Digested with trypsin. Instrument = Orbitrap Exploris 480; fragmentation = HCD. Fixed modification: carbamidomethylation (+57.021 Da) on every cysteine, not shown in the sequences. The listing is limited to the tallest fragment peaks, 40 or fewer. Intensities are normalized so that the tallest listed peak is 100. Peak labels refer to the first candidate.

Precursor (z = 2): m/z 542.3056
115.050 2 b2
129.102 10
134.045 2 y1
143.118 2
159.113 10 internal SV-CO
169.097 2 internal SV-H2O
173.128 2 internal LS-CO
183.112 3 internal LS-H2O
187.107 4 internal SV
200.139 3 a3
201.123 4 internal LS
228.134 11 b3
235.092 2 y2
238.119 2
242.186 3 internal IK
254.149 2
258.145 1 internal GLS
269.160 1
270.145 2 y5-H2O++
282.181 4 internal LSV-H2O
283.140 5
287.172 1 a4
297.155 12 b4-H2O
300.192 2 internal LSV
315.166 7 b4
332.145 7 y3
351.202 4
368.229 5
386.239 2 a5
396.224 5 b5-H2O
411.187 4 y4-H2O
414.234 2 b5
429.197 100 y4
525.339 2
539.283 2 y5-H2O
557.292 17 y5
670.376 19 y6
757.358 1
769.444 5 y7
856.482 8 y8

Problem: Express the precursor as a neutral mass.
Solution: 1082.597 Da, from (m/z − 1.00728) × 2.

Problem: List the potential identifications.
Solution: GGLSVIKPPTD - 0.99